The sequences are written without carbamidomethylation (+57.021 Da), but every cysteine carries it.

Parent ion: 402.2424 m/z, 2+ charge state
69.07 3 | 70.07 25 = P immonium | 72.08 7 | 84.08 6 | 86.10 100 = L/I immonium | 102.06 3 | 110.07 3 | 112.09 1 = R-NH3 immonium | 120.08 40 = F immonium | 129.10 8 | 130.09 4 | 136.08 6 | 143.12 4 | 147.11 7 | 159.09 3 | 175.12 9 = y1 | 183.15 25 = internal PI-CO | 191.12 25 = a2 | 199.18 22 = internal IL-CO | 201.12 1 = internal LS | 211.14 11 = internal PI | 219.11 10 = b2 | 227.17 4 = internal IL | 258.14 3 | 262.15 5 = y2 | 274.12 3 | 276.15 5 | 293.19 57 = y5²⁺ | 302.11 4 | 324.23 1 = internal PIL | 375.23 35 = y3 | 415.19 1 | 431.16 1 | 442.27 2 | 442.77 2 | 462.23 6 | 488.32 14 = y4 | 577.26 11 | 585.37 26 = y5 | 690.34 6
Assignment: FAPILSR [50%]; alternatively FAPLISR [50%]
Precursor neutral mass: 802.470 Da

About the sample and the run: Sample from Nasonia vitripennis. The proteins were cleaved with trypsin. Instrument for these spectra: Q Exactive HF.